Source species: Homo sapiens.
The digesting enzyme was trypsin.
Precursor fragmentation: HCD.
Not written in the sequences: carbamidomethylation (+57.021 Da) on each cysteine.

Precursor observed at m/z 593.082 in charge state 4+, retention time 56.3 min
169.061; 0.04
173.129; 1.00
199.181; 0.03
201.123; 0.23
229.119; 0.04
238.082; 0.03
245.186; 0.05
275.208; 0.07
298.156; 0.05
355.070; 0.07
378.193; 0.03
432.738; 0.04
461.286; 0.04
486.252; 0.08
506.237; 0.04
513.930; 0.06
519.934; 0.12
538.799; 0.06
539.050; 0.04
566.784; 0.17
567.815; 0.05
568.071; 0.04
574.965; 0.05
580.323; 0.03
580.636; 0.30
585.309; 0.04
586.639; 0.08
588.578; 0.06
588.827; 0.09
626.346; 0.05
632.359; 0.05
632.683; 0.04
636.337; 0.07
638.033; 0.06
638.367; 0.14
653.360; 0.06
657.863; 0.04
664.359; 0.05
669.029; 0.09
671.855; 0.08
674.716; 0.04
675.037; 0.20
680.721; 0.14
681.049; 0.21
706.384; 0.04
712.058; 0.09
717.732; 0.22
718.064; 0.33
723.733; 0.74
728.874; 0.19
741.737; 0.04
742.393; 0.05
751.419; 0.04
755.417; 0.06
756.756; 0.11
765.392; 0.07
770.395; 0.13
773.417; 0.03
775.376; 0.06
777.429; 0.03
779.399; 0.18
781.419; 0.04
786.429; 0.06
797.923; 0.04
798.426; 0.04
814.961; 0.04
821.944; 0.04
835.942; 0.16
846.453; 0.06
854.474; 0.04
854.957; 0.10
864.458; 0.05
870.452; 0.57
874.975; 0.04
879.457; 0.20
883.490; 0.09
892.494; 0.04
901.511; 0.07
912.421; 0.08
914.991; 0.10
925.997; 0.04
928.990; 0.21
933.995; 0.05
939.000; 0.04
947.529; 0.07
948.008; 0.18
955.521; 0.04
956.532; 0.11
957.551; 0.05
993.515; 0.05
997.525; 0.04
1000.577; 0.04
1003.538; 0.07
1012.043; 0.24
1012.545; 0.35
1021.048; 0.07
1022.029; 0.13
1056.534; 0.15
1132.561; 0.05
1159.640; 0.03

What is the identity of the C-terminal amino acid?
Lysine, K.

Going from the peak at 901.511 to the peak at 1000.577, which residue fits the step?
The gap is 99.066, which matches valine (V), residue mass 99.068.

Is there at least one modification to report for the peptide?
None.

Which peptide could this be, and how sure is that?
TVEQHLRLSFGTVFRHWKK
How sure: 99%
Alternative assignments: none found

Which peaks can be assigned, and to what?
a2 173.129, y17^3+ 723.733, b2 201.123, y16^3+ M+1 681.049, y16^3+ 680.721, y18^3+ 756.756, parent-NH3^4+ 588.827, y15-H2O^2+ 947.529, y2 275.208, y6 901.511, y10^2+ 653.360, parent-H2O^4+ 588.578, y15^3+ 638.033, b7-H2O 846.453, y18^4+ 567.815, y18^4+ M+1 568.071, b7^2+ 432.738, y3 461.286, y7 1000.577, b18^3+ 741.737